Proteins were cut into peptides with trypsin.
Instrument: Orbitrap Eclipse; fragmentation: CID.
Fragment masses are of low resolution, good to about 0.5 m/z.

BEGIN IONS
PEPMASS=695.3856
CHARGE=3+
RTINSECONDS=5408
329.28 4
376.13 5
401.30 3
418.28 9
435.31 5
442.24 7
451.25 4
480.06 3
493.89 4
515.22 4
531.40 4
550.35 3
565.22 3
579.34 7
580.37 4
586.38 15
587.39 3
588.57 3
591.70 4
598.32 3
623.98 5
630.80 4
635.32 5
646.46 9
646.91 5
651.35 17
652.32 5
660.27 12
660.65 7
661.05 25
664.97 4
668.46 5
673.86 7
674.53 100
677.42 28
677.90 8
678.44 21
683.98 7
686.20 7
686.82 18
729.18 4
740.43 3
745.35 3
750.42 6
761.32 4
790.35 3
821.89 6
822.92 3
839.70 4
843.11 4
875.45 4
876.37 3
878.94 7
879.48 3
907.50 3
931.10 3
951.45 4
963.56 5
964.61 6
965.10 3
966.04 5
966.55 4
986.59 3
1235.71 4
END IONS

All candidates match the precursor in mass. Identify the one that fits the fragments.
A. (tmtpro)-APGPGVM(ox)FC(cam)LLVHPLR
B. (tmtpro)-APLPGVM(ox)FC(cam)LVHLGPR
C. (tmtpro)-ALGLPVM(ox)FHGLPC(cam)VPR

B = (tmtpro)-APLPGVM(ox)FC(cam)LVHLGPR.

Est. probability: 99%
Fragment ions: 329.28 y3; 376.13 b1; 442.24 y4; 579.34 y5; 586.38 b3; 587.39 b3 isotope; 660.27 y6-H2O; 740.43 b5; 951.45 y8; 986.59 b7